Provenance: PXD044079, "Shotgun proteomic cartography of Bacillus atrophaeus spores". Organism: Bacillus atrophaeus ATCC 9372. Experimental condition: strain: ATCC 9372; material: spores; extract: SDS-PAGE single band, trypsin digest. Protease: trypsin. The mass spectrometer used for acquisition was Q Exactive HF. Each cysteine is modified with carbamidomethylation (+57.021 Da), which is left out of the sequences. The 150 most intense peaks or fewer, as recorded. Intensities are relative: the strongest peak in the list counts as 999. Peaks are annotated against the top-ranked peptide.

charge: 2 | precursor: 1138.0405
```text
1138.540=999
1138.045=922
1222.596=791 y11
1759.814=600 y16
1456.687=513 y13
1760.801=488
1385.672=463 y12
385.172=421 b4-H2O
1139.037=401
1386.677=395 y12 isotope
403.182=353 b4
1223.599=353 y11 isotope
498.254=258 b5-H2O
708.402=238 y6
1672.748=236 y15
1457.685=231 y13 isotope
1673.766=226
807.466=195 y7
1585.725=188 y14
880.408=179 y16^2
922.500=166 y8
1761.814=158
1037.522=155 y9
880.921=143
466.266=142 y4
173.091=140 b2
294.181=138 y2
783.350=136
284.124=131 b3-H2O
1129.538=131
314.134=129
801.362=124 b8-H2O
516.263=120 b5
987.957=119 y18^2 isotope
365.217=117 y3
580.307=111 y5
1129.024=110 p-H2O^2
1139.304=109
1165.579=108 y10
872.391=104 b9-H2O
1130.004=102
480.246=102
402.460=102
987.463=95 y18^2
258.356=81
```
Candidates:
1) ATETISSEAYGQDDVKNTAFK: 99%
Precursor mass error: +0.6 ppm; Matched intensity: 63%; Measured neutral mass: 2274.066 Da